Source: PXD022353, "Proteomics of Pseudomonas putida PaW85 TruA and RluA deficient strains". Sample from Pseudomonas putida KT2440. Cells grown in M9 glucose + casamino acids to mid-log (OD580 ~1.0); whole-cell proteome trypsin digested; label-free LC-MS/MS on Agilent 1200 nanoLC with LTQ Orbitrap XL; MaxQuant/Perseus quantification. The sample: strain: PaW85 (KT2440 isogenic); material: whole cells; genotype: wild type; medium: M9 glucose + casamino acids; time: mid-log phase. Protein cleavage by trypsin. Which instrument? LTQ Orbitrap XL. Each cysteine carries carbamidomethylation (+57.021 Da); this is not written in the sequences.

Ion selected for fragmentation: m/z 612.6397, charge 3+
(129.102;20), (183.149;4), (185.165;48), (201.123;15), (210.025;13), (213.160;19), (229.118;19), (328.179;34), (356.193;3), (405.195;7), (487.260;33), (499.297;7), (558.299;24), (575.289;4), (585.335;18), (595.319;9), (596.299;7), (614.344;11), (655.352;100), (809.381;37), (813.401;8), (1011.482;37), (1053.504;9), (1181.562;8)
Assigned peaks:
y7: 655.352
y7^2+: 328.179
y5: 487.260
y6: 558.299
b2: 229.118
a2: 201.123
b10: 1053.504
b11: 1181.562
Shortlist:
1. VEISHLGMGEQPAGSAPR | good
Formula: C77H126N24O26S | Explained intensity: 49% | Bonds covered: 5 of 17 | Protein: Alginate biosynthesis transcriptional regulatory protein AlgB (algB, Q88RJ6) | Protein positions: 383-400 | Residues whose order the peaks leave open: V1-E2, I3-E10, G14-R18